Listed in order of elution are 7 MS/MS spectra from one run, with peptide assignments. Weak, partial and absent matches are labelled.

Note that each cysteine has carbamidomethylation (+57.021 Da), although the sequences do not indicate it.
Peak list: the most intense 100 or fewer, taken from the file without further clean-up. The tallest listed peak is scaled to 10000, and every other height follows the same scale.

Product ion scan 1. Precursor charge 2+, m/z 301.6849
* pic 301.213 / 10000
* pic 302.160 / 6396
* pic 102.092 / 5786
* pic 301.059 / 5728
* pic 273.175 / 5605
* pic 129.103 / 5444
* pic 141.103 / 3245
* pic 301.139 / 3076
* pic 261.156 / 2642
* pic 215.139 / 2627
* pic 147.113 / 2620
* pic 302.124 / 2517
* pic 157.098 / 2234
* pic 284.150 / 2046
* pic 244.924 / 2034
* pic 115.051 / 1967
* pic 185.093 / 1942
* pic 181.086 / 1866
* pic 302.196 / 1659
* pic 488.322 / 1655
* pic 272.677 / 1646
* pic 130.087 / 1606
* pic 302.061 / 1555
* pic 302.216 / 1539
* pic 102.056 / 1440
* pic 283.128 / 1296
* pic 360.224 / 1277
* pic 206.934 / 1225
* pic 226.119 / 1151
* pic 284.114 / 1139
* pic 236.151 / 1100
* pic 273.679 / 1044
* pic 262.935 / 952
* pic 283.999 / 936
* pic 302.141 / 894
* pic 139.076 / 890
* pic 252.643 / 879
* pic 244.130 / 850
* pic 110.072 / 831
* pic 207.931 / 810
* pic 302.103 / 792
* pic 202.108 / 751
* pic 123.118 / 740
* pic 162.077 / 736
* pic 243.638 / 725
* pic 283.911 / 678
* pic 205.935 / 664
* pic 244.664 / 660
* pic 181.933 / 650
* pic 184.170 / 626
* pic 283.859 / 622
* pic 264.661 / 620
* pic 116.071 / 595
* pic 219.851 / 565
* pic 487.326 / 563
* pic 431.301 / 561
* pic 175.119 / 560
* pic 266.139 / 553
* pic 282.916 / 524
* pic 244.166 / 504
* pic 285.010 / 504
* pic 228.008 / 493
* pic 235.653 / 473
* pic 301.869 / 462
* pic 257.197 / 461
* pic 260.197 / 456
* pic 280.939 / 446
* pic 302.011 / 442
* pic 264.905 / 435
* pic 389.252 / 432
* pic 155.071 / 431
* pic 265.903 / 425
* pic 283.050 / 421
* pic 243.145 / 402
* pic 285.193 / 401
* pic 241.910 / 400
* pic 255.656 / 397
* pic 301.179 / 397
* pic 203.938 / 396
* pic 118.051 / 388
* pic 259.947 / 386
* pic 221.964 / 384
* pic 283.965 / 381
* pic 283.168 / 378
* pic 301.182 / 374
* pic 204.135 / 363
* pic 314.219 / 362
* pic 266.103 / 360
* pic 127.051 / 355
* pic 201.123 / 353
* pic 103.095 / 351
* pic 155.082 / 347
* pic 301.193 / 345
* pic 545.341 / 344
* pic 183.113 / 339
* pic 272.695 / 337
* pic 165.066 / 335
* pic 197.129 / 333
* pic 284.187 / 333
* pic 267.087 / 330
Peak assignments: no assignments
Candidates, best first: unassigned

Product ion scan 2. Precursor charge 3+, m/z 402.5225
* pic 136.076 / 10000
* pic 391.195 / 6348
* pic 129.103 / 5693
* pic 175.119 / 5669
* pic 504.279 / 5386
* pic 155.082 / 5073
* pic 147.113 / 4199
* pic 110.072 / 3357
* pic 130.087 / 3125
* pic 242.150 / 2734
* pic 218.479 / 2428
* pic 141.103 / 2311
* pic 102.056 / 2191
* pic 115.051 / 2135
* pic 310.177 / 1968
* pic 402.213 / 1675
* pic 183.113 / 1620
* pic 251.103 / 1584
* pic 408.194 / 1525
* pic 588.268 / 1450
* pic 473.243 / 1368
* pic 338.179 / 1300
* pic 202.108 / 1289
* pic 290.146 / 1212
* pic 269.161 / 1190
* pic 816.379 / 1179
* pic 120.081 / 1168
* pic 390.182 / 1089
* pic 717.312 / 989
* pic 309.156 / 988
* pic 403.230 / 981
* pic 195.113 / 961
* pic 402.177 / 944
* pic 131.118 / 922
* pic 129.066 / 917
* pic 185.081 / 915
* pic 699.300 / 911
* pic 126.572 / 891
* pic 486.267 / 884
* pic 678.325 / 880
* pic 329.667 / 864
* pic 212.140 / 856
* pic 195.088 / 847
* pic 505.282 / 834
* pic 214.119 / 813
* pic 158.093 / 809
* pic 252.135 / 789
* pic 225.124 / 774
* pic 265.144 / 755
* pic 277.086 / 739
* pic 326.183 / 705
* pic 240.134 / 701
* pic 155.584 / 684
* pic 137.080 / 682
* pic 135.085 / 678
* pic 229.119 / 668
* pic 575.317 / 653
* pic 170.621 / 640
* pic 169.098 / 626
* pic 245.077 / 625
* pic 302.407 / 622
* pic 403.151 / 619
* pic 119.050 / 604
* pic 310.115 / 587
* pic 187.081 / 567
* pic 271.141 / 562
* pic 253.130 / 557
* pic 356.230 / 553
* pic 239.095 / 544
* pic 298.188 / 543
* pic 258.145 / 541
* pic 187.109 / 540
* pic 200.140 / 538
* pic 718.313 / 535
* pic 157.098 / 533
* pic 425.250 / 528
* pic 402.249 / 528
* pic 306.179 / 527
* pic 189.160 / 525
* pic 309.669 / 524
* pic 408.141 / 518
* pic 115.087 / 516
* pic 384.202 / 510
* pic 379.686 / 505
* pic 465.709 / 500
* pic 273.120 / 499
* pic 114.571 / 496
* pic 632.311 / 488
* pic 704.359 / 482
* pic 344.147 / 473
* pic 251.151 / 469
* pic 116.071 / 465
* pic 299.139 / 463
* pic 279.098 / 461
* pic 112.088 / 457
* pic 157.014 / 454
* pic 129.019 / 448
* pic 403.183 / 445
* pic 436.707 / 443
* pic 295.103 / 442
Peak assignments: [(147.11, "y1 +K"), (310.18, "y2 +Y"), (473.24, "y3 +Y"), (588.27, "y4 +D"), (717.31, "y5 +E"), (816.38, "y6 +V"), (390.18, "b2 +K[+114.0429]M[+15.9949]"), (129.10, "y1-H2O"), (130.09, "y1-NH3"), (699.30, "y5-H2O"), (326.18, "b2-CH4SO"), (187.08, "b2-NH3++"), (425.25, "b3-CH4SO"), (344.15, "int VED"), (408.14, "int EDY"), (102.06, "immonium E"), (136.08, "immonium Y"), (137.08, "immonium Y 13C"), (718.31, "y5 13C")]
Candidates, best first: {"K[+114.0429]M[+15.9949]VEDYYK": "high, 95%"}
Bond coverage: 6 of 7; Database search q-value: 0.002; Taxon: Homo sapiens

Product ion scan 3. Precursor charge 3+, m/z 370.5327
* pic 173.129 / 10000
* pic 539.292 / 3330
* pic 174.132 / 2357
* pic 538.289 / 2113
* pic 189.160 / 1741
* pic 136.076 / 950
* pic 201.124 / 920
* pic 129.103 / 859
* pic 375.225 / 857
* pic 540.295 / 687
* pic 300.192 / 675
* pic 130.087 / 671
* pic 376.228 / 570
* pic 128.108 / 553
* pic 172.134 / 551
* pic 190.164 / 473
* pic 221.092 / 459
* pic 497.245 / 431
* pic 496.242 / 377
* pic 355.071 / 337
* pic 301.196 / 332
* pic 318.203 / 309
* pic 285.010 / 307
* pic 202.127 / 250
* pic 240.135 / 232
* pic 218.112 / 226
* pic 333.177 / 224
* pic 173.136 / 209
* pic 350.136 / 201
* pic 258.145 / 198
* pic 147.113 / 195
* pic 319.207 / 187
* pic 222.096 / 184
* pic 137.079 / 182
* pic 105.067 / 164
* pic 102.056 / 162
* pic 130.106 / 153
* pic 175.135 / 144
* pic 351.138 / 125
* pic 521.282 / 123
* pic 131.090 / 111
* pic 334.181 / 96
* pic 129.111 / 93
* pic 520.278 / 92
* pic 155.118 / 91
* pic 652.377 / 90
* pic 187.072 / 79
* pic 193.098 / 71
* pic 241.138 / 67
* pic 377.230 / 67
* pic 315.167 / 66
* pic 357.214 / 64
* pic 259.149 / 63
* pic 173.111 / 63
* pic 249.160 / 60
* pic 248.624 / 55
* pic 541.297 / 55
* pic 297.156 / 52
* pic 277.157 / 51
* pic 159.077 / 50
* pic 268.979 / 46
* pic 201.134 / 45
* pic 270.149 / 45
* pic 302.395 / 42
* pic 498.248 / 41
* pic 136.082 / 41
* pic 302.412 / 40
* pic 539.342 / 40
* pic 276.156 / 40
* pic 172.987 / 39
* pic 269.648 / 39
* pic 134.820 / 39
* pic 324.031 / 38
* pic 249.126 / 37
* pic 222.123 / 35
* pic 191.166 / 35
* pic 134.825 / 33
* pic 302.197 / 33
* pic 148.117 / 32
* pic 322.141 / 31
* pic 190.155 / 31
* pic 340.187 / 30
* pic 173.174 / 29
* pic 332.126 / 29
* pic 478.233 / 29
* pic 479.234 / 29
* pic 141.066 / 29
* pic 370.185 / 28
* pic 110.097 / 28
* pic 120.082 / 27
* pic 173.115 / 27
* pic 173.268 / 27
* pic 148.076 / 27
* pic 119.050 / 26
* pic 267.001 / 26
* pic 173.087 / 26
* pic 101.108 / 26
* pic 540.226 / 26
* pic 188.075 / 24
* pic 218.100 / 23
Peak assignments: [(147.11, "y1 +K"), (276.16, "y2 +E"), (375.23, "y3 +V"), (538.29, "y4 +Y"), (269.65, "y4++"), (201.12, "b2 +SL"), (129.10, "y1-H2O"), (130.09, "y1-NH3"), (258.15, "y2-H2O"), (357.21, "y3-H2O"), (520.28, "y4-H2O"), (173.13, "a2"), (101.11, "immonium K"), (102.06, "immonium E"), (136.08, "immonium Y"), (130.11, "y1-H2O 13C"), (131.09, "y1-NH3 13C"), (137.08, "immonium Y 13C"), (148.12, "y1 13C"), (202.13, "b2 13C"), (259.15, "y2-H2O 13C")]
Candidates, best first: {"SLK[+114.0429]EYVEK": "moderate, 65%"}

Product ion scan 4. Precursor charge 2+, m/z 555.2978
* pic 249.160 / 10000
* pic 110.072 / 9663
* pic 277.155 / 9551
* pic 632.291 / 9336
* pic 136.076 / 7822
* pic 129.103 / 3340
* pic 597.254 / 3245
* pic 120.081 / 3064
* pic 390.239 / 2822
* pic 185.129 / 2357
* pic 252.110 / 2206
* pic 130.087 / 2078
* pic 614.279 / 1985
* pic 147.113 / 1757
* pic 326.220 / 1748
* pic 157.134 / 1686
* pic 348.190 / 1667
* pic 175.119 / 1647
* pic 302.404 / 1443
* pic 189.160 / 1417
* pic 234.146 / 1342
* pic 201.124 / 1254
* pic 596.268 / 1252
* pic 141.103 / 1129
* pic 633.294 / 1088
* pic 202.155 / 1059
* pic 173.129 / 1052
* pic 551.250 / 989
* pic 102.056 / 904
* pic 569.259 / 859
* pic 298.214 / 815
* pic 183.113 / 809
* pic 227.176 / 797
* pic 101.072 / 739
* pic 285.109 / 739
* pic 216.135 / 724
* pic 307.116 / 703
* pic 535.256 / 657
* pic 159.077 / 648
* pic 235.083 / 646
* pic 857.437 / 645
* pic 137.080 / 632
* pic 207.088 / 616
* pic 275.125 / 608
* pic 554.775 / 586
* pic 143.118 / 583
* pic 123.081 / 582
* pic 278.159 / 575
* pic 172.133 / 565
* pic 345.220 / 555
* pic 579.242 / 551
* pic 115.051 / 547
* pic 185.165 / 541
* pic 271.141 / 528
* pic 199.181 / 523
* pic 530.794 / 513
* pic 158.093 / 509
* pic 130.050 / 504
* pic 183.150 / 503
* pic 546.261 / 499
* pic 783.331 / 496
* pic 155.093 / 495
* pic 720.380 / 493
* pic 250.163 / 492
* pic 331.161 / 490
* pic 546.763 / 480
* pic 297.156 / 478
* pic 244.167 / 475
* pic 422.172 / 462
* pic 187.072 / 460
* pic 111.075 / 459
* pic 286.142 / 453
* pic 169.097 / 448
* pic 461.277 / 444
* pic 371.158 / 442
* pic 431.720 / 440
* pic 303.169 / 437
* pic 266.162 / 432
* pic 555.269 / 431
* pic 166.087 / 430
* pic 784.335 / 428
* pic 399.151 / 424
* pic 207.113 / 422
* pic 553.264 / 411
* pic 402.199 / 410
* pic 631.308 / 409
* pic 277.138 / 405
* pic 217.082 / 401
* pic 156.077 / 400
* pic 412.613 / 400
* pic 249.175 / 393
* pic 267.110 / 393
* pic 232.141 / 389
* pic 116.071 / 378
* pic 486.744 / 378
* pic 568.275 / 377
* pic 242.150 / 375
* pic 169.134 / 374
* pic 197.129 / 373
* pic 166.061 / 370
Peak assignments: no assignments
Candidates, best first: no peptide assigned

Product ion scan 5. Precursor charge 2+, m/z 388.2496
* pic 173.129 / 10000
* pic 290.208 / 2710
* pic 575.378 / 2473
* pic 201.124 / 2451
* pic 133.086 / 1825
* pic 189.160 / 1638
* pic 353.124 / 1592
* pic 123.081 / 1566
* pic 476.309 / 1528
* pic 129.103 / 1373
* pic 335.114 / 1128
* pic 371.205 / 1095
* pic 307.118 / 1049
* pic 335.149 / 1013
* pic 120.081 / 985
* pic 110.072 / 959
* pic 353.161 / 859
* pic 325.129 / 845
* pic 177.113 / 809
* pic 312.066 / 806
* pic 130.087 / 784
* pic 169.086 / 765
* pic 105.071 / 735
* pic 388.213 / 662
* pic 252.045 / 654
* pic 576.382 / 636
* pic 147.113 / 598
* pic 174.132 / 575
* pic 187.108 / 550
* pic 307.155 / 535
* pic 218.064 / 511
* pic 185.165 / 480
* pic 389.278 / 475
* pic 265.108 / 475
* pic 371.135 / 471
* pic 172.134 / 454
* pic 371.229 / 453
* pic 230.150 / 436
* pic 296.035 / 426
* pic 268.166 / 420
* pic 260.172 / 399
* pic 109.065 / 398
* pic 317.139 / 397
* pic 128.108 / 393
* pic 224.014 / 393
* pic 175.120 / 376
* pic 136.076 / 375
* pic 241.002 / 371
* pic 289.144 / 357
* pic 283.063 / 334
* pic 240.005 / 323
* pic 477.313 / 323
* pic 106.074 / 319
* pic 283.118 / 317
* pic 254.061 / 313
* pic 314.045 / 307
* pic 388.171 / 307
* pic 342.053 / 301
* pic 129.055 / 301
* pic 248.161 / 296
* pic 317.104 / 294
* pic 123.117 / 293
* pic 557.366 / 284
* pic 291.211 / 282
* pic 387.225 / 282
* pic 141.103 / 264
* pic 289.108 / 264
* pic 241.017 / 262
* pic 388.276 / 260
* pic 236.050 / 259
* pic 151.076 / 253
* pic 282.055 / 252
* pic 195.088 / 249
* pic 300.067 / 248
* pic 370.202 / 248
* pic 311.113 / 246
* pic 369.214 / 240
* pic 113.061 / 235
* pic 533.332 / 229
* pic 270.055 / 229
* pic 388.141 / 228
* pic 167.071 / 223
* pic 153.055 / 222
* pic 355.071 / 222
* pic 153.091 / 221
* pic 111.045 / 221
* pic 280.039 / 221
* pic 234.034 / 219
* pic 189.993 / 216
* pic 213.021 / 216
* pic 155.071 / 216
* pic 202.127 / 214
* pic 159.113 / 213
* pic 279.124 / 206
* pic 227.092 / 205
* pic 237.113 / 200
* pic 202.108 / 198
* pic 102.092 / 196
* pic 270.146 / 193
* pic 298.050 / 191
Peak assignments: no assignments
Candidates, best first: no reliable match

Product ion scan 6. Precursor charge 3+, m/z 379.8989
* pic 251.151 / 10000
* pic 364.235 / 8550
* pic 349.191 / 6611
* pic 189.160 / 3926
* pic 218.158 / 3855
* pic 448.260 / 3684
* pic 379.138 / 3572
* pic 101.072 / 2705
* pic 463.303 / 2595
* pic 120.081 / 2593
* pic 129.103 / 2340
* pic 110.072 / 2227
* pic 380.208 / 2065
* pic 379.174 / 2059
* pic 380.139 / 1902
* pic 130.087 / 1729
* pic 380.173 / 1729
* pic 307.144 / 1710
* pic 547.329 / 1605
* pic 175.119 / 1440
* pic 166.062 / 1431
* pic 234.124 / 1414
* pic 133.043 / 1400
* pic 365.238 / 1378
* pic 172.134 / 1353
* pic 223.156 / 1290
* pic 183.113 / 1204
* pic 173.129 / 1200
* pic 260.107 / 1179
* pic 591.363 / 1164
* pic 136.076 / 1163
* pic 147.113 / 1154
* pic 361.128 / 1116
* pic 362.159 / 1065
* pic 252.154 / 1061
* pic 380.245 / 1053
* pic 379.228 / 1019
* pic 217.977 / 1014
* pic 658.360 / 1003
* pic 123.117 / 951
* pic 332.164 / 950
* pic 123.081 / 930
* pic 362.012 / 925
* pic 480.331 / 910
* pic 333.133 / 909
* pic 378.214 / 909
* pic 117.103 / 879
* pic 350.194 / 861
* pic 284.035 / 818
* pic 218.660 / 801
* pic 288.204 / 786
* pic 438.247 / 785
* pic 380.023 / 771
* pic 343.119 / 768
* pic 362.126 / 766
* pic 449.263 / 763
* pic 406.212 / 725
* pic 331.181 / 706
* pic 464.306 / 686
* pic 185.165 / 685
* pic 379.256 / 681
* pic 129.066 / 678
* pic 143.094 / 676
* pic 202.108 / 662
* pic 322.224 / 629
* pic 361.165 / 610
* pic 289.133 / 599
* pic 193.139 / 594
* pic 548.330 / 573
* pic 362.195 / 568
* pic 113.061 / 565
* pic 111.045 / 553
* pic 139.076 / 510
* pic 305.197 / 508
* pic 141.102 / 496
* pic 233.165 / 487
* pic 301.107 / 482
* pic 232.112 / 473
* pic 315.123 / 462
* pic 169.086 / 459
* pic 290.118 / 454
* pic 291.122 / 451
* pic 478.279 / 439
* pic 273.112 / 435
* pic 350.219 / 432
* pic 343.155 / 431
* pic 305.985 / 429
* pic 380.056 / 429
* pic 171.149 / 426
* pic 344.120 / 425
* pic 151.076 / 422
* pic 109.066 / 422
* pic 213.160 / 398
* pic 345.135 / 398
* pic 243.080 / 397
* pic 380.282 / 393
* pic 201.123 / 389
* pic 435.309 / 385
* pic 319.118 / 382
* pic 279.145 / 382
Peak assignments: no assignments
Candidates, best first: unidentified

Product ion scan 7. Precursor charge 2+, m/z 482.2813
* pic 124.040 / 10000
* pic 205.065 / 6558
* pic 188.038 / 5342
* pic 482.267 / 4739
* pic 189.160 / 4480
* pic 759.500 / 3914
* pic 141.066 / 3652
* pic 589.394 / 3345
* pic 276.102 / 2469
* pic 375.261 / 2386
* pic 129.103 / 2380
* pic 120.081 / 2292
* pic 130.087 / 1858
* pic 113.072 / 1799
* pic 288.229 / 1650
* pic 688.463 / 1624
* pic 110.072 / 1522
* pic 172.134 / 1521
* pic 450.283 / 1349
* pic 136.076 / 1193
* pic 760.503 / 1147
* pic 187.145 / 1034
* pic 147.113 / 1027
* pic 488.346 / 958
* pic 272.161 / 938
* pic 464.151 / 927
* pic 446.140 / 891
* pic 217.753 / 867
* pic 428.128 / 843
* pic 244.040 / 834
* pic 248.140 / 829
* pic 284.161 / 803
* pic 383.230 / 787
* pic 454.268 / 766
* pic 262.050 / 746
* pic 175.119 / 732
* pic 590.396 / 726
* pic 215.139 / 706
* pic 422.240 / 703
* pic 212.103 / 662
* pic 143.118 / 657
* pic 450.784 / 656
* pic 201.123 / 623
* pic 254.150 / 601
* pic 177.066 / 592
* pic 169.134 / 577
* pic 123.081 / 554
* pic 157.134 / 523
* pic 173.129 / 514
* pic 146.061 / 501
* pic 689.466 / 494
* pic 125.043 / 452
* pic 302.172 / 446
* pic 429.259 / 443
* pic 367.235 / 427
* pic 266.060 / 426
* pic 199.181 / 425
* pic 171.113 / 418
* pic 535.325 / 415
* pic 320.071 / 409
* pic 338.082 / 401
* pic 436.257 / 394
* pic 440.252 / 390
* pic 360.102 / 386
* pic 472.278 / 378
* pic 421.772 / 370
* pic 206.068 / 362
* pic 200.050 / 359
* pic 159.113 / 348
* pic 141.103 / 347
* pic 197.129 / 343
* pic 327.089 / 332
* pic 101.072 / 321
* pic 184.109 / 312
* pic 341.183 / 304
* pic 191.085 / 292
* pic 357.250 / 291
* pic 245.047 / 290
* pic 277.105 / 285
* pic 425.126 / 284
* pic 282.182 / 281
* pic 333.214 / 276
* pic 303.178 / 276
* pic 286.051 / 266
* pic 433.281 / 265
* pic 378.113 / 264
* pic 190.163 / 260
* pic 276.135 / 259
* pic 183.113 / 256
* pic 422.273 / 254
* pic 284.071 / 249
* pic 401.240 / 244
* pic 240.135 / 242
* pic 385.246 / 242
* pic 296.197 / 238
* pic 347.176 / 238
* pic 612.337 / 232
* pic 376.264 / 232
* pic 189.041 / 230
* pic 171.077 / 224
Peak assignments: no assignments
Candidates, best first: no reliable match

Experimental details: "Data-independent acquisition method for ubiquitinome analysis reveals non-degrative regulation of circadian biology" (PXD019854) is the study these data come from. Material from Homo sapiens was analysed. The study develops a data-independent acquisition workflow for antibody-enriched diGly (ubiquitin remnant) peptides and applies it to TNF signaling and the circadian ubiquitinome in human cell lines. Sample conditions: strain: U2OS; material: cells; treatment: MG132 (proteasome inhibitor); dose: 10 µM; time: 4 h; medium: DMEM with 10% fetal bovine serum; extract: diGly (K-ε-GG) antibody enrichment; fraction: pool P2. The sample was digested using trypsin. Instrument = Q Exactive; fragmentation = HCD.